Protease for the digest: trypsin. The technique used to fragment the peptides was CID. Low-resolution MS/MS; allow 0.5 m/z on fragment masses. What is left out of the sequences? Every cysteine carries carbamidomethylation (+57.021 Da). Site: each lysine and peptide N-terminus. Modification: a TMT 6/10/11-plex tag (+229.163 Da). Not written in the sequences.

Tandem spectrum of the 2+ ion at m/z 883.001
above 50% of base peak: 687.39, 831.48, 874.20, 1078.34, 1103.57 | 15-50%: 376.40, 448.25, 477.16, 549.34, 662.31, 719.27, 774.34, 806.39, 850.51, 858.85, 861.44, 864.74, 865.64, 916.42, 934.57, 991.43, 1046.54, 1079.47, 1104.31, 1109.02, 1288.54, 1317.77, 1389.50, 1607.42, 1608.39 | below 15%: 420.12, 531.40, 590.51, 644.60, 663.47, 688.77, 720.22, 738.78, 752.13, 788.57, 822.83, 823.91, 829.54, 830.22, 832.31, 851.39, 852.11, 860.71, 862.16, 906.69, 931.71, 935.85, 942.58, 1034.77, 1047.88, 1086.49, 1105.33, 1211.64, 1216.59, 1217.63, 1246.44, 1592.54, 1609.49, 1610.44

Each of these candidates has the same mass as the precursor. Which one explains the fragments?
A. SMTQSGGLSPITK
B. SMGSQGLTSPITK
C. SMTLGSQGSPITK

C, namely SMTLGSQGSPITK. The b and y ions that match come to 13 for A, 12 for B and 20 for C.

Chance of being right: 99%
Peak assignments: 376.40 is y1, 420.12 is a2, 448.25 is b2, 477.16 is y2, 531.40 is b3-H2O, 549.34 is b3, 590.51 is y3, 662.31 is b4, 663.47 is b4 13C, 687.39 is y4, 719.27 is b5, 720.22 is b5 13C, 774.34 is y5, 806.39 is b6, 831.48 is y6, 832.31 is y6 13C, 874.20 is p-H2O++, 916.42 is b7-H2O, 934.57 is b7, 942.58 is y7-NH3, 991.43 is b8, 1046.54 is y8, 1078.34 is b9, 1079.47 is b9 13C, 1086.49 is y9-NH3, 1103.57 is y9, 1216.59 is y10, 1288.54 is b11, 1317.77 is y11, 1389.50 is b12